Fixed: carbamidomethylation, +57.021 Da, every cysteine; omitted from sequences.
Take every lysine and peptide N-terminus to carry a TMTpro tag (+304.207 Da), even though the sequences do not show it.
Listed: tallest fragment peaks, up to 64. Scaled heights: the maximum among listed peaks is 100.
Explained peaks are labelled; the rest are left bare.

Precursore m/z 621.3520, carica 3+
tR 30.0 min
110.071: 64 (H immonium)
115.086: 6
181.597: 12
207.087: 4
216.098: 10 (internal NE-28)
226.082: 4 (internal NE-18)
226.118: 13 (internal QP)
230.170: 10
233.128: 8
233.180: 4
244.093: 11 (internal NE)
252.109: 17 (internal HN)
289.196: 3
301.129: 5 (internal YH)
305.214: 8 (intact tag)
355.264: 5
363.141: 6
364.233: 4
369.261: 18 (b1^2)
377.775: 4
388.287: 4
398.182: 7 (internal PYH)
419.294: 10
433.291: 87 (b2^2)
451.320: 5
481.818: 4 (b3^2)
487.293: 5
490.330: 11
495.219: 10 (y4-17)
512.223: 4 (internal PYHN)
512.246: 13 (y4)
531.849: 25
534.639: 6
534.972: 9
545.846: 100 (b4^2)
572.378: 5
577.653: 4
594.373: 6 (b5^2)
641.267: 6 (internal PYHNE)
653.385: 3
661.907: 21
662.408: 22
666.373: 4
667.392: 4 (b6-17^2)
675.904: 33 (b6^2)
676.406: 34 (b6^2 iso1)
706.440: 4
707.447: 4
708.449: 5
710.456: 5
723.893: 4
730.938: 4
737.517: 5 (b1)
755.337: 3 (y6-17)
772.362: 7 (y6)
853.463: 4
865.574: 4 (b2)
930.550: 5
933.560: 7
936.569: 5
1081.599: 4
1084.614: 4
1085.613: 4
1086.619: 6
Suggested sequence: KQPQPYHNEL 0.99
PTMs: only the fixed ones; Elemental formula: C72[13C]14H134N18[15N]4O23; Error: -0.1 ppm; Explained intensity: 64%; Bonds covered: 6 of 9; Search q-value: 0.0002; From protein: Carboxylesterase 1F (Ces1f, Q91WU0); Residues: 552-561; Protein's organism: Mus musculus

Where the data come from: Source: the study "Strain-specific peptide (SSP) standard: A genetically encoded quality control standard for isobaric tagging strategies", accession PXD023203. Species sampled: Mus musculus. Experimental condition: material: liver; mixed channels: liver from 8 mouse strains (129S1/SvImJ, A/J, C57BL/6J, CAST/EiJ, NOD/ShiLtJ, NZO/HlLtJ, PWK/PhJ, WSB/EiJ). Protease for the digest: trypsin. Instrument: Orbitrap Eclipse; fragmentation: HCD.